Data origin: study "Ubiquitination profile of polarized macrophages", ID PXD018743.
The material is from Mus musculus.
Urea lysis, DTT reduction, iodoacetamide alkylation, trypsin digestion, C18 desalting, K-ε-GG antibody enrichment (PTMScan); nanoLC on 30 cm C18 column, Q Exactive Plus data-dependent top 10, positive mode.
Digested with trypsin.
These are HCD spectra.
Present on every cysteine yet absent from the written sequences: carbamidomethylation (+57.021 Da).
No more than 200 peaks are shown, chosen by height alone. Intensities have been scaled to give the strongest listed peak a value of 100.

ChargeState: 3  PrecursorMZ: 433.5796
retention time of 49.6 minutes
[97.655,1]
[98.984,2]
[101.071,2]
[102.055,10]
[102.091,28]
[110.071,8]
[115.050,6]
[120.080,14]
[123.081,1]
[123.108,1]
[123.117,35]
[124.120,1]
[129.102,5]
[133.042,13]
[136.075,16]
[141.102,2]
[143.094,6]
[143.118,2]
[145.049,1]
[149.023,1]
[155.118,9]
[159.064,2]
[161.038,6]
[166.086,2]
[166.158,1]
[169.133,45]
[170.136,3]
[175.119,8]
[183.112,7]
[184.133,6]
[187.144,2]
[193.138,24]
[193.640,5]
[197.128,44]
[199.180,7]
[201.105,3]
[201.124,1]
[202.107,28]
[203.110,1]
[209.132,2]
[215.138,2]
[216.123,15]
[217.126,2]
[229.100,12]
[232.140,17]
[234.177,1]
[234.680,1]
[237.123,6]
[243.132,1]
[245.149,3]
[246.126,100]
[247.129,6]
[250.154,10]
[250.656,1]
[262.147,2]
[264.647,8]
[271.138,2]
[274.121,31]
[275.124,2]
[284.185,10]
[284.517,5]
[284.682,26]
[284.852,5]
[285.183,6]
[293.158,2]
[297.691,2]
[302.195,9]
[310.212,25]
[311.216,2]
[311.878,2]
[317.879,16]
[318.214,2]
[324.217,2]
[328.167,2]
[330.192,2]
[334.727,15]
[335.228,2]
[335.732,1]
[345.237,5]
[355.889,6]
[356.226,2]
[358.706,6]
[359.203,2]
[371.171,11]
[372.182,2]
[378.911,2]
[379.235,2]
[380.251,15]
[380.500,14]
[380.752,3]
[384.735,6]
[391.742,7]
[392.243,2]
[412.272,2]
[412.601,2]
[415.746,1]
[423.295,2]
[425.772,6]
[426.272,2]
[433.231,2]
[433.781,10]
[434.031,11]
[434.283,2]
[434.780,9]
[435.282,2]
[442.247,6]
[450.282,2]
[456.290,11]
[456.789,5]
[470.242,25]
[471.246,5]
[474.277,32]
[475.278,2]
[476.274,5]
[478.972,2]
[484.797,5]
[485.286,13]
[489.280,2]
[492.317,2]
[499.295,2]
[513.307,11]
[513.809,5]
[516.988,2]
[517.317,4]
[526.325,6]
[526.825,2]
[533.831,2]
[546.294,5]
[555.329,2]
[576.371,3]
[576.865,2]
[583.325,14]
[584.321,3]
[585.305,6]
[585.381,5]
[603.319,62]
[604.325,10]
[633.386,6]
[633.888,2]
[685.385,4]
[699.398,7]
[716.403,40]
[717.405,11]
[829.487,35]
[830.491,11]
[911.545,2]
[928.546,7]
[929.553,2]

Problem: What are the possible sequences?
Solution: CLPVLLEK[GG]GR (prob. 0.99)

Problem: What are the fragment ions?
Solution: 102.055 imm. E, 133.042 a1, 175.119 y1, 232.140 y2, 246.126 a2, 247.129 a2 iso1, 274.121 b2, 275.124 b2 iso1, 293.158 y4-H2O++, 310.212 int. LPV, 311.216 int. LPV iso1, 358.706 y5++, 371.171 b3, 423.295 int. LPVL, 442.247 a4, 470.242 b4, 471.246 b4 iso1, 474.277 y3, 475.278 y3 iso1, 513.307 y8++, 513.809 y8++ iso1, 555.329 a5, 583.325 b5, 585.305 y4-H2O, 603.319 y4, 604.325 y4 iso1, 716.403 y5, 717.405 y5 iso1, 829.487 y6, 830.491 y6 iso1, 928.546 y7, 929.553 y7 iso1

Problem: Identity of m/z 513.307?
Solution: m/z 513.307 is y8++: the last 8 residues (PVLLEKGR), charge 2+.

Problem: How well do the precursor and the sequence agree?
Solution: The calculated m/z is 433.5798, so the error is -0.5 ppm.

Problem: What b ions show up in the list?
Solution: b2, b3, b4 and b5.

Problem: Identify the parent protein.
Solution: E3 SUMO-protein ligase ZNF451 (Znf451, Q8C0P7), residues 739 to 748; number of other genes with the same peptide: 1.